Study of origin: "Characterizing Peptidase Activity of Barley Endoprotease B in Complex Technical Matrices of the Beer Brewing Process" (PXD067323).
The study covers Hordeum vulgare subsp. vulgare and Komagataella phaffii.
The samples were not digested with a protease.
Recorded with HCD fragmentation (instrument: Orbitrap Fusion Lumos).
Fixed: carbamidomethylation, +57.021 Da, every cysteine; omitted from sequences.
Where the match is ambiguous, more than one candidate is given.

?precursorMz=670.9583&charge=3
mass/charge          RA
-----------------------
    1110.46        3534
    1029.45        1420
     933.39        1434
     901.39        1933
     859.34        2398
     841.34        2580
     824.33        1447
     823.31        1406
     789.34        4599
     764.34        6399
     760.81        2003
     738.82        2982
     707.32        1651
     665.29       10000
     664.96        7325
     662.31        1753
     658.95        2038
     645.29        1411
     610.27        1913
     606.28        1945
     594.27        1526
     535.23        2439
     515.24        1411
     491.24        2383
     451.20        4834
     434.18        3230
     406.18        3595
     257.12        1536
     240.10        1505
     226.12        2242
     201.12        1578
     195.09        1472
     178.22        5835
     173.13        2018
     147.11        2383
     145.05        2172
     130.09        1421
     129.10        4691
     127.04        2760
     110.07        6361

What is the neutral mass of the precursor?
2009.853 Da; that is (m/z − 1.00728) times 3.

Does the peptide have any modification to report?
Yes, report cyclisation to pyroglutamate on the N-terminus.

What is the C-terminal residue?
Lysine (K).

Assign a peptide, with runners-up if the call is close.
[-17.0265]-QQGHTGMTGTGAHGTDGTGEK
Estimated confidence: 0.99
Runners-up: none close

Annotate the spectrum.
{"y1": 147.11, "y5": 491.24, "y6": 606.28, "y7": 707.32, "y8": 764.34, "y9": 901.39, "y9^2": 451.20, "y11": 1029.45, "y11^2": 515.24, "y13^2": 594.27, "y16^2": 738.82, "y17^2": 789.34, "b2": 240.10, "b4": 434.18, "b5": 535.23, "b8": 824.33, "b12": 1110.46, "b16^2": 760.81, "y1-H2O": 129.10, "y1-NH3": 130.09, "b19-H2O^2": 859.34, "a4": 406.18, "prec-H2O^3": 664.96, "prec-NH3^3": 665.29, "internal-GH": 195.09, "immonium H": 110.07}

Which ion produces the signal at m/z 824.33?
m/z 824.33: b8, the first 8 residues (QQGHTGMT), charge 1+.

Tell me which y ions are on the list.
y1, y5, y6, y7, y8, y9, y11, y13, y16 and y17.

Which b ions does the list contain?
b2, b4, b5, b8, b12 and b16.